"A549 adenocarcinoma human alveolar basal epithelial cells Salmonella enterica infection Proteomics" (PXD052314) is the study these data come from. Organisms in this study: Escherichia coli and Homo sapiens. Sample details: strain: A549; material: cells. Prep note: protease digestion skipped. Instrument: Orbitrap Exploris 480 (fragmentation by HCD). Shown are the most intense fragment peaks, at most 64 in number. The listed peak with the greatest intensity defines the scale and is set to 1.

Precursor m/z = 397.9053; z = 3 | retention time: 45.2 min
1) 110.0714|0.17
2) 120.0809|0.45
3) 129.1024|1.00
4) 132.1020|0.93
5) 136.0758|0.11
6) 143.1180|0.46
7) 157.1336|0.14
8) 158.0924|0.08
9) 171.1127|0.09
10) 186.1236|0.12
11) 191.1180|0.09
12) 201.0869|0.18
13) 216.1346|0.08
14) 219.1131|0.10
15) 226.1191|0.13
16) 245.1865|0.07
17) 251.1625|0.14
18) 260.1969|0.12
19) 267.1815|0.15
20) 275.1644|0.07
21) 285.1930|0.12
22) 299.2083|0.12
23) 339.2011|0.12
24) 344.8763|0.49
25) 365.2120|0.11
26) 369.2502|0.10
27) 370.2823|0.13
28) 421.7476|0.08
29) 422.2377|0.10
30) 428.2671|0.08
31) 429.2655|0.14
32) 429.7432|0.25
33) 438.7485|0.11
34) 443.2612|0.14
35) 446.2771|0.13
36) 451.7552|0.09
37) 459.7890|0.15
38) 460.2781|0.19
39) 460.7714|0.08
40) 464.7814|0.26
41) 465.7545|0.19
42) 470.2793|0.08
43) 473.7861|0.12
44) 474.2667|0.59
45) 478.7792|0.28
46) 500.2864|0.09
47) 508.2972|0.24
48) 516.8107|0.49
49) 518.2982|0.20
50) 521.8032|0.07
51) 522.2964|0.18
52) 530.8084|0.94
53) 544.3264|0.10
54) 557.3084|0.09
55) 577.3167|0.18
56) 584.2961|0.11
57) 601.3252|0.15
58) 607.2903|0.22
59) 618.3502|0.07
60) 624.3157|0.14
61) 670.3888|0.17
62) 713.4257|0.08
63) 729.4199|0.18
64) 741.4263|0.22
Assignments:
y1 +L: 132.1020
y2 +L: 245.1865
b4: 470.2793
b5 +M: 601.3252
b6 +K: 729.4199
b6++: 365.2120
b7++ +F: 438.7485
b8++ +A: 474.2667
b9++ +L: 530.8084
b5-NH3: 584.2961
b7-H2O++: 429.7432
b8-NH3++: 465.7545
b9-H2O++: 521.8032
b9-NH3++: 522.2964
a2: 158.0924
imm F: 120.0809
Peptide: NARKMKFALL
Chance of being right: 99%
Modified residues: none
Calculated monoisotopic mass: 1190.6958 Da
Precursor mass error: -1.4 ppm
Bond coverage: 6 of 9
From protein: Protein disulfide-isomerase A6 (PDIA6, Q15084)
Residues: 363-372
Stretches of unproven order: N1-K4